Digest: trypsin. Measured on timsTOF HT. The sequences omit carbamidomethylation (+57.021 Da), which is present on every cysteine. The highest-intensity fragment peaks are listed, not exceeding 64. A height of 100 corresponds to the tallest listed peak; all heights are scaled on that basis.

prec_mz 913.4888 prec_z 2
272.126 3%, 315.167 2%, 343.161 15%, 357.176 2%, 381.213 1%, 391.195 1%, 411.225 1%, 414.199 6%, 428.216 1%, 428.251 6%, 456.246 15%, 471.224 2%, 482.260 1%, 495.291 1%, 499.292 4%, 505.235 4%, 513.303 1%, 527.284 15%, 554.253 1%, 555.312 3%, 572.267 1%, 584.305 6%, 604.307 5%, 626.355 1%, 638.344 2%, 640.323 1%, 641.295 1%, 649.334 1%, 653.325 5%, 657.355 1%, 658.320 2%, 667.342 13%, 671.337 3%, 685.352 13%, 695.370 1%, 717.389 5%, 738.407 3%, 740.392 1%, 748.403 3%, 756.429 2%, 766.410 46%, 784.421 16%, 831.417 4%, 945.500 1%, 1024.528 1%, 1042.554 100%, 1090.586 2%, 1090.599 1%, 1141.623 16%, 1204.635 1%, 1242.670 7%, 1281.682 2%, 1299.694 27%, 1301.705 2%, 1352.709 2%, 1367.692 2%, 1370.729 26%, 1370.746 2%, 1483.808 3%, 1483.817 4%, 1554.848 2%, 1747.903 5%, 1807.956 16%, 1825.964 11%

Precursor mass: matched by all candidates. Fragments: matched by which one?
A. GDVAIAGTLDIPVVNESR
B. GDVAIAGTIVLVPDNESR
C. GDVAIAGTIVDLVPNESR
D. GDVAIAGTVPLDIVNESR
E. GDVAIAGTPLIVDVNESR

D, i.e. GDVAIAGTVPLDIVNESR. A count of matched b and y ions gives 15 for A, 14 for B, 14 for C, 19 for D and 15 for E.

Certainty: 99%
Marked peaks: 272.126 [b(3)], 315.167 [a(4)], 343.161 [b(4)], 391.195 [y(3)], 428.251 [a(5)], 456.246 [b(5)], 499.292 [a(6)], 505.235 [y(4)], 527.284 [b(6)], 584.305 [b(7)], 604.307 [y(5)], 657.355 [a(8)], 667.342 [b(8)-H2O], 685.352 [b(8)], 717.389 [y(6)], 756.429 [a(9)], 766.410 [b(9)-H2O], 784.421 [b(9)], 945.500 [y(8)], 1042.554 [y(9)], 1141.623 [y(10)], 1242.670 [y(11)], 1281.682 [y(12)-H2O], 1299.694 [y(12)], 1352.709 [y(13)-H2O], 1370.729 [y(13)], 1483.808 [y(14)], 1554.848 [y(15)], 1825.964 [prec]